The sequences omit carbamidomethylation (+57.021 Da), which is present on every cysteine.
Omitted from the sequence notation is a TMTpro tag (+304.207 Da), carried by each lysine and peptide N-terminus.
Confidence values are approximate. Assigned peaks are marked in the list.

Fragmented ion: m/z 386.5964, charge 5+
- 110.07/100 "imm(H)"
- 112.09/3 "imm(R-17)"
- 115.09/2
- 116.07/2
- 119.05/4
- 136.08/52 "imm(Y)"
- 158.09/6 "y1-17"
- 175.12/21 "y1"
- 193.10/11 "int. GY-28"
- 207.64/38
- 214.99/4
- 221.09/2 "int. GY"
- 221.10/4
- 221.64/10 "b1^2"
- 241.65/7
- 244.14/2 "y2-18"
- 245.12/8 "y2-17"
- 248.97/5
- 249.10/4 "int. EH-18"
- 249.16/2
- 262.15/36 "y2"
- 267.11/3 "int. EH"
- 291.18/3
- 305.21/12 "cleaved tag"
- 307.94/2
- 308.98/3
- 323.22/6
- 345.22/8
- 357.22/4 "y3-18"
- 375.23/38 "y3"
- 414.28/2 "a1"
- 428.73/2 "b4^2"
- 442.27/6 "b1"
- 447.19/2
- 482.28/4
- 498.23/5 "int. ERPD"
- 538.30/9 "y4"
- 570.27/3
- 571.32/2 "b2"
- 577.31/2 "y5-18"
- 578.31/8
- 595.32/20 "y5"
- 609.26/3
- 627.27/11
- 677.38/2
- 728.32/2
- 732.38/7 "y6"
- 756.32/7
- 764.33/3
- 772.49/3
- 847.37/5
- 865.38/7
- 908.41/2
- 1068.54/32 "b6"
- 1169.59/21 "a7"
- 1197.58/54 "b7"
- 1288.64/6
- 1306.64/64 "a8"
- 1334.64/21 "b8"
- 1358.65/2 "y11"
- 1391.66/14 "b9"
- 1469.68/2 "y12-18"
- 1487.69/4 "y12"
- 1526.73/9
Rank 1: HEERPDEHGYISR (confidence 0.99)
Monoisotopic mass: 1927.9461 Da; Error: -0.3 ppm; Backbone bonds with an ion: 10 of 12; Protein: Heat shock protein beta-6 (HSPB6, A0A9F2QYC3); Position in protein: 102-114

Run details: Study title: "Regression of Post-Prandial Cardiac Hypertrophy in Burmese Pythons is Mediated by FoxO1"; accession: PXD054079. Source organism: Python bivittatus. Conditions of this sample: material: heart ventricle tissue; mixed: pooled feeding timepoints (TMT multiplex). Peptides were generated by digestion with trypsin. The experiment used Q Exactive HF-X as its mass spectrometer. Peaks come from MaxQuant's processed lists, in which most multiply charged fragments are given as 1+.